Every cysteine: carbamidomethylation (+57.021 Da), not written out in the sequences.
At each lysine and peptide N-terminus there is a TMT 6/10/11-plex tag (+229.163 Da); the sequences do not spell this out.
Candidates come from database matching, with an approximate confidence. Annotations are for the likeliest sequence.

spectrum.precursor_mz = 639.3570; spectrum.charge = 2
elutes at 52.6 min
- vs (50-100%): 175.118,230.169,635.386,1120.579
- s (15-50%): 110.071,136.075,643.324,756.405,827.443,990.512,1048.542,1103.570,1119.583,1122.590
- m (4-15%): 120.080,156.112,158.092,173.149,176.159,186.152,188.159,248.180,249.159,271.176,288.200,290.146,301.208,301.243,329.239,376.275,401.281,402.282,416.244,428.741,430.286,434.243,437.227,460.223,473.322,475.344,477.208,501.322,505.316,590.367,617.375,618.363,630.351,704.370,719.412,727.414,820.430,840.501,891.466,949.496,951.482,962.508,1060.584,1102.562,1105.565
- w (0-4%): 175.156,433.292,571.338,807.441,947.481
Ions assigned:
m/z 136.075: Y immonium
m/z 158.092: y1-NH3
m/z 175.118: y1
m/z 230.169: cleaved tag
m/z 271.176: y2-NH3
m/z 288.200: y2
m/z 434.243: y3-NH3
m/z 618.363: y5-NH3
m/z 630.351: precursor-H2O++
m/z 635.386: y5
m/z 643.324: b5
m/z 756.405: b6
m/z 807.441: y7
m/z 827.443: b7
m/z 951.482: y9
m/z 962.508: a8
m/z 990.512: b8
Candidates, best first:
* PGSGDLAYLR (99%)
Intensity explained: 49%
Backbone bonds with an ion: 7 of 9
Protein's organism: Mus musculus
Precursor neutral mass: 1276.699 Da

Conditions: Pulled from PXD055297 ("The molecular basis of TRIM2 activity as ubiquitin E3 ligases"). Species listed for the study: Homo sapiens and Mus musculus. The sample: method: TMT isobaric labelling, high pH reversed-phase fractionation, nanoLC-MS/MS DDA; fraction: fraction 10. Enzyme used for proteolysis: trypsin. These are HCD spectra.